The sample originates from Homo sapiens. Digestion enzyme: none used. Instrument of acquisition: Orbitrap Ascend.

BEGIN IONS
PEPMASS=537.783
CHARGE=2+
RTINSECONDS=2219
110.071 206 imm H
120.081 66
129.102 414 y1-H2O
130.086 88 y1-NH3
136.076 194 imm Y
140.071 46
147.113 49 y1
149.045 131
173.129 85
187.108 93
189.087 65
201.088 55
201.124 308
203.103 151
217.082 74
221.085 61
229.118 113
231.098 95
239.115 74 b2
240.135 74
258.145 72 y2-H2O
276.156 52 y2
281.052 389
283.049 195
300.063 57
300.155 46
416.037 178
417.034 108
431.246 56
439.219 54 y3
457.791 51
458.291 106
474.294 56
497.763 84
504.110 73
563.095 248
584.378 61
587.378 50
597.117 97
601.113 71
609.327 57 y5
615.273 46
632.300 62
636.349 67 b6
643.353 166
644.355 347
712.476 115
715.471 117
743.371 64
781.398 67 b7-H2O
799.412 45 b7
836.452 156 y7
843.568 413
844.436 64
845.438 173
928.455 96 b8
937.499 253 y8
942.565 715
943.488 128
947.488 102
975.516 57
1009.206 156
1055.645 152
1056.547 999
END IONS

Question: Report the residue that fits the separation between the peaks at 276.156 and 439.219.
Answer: A gap of 163.063 fits tyrosine (Y), residue mass 163.063.

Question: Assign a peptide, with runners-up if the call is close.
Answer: HTNIGLYEK 99%

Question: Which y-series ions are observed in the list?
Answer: y1, y2, y3, y5, y7 and y8.

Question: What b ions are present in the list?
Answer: b2, b6, b7 and b8.

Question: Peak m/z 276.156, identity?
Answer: m/z 276.156 = y2; the last 2 residues (EK), charge 1+.

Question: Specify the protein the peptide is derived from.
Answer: Atos homolog protein A (ATOSA, Q32MH5), residues 230 to 238.